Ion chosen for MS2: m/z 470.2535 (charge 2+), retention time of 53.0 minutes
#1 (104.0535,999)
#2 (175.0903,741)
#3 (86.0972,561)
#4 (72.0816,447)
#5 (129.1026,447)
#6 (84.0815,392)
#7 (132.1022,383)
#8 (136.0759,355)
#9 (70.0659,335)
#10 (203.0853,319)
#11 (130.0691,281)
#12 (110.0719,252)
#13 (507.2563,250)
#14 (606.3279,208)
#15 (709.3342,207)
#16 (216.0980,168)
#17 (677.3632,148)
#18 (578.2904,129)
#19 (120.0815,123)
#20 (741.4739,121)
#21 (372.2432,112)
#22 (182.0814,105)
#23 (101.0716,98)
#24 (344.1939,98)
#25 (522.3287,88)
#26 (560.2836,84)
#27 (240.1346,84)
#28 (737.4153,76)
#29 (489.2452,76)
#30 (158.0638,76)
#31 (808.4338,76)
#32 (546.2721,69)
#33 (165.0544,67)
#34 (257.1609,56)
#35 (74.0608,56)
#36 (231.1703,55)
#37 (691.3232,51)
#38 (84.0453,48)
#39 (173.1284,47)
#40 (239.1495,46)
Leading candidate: MASQKYVL
Certainty: near certain, 99%
Other candidates: none found
Chemical formula: C42H70N10O12S
Precursor error: +3.1 ppm
Share of listed intensity explained: 66%
Source protein: General transcription factor 3C polypeptide 3 (GTF3C3, Q9Y5Q9)
Protein positions: 780-787
Neutral mass: 938.492 Da
Residues whose order the peaks leave open: M1-A2, S3-Q4
Labelled peaks: 132.1022 (y1+), 231.1703 (y2+), 522.3287 (y4+), 737.4153 (y6+), 203.0853 (b2+), 546.2721 (b5+), 709.3342 (b6+), 691.3232 (b6-H2O+), 175.0903 (a2+), 216.0980 (SQ internal), 257.1609 (QK internal), 344.1939 (SQK internal), 507.2563 (SQKY internal), 72.0816 (imm V), 84.0453 (imm Q-NH3), 84.0815 (imm K-NH3), 86.0972 (imm L/I), 101.0716 (imm Q), 104.0535 (imm M), 136.0759 (imm Y)

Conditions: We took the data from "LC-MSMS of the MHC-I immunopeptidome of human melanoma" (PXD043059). The sample comes from Homo sapiens. Sample conditions: extract: MHC class I immunoprecipitated peptides. No enzymatic digestion preceded the measurement of these peptides. Run on orbitrap.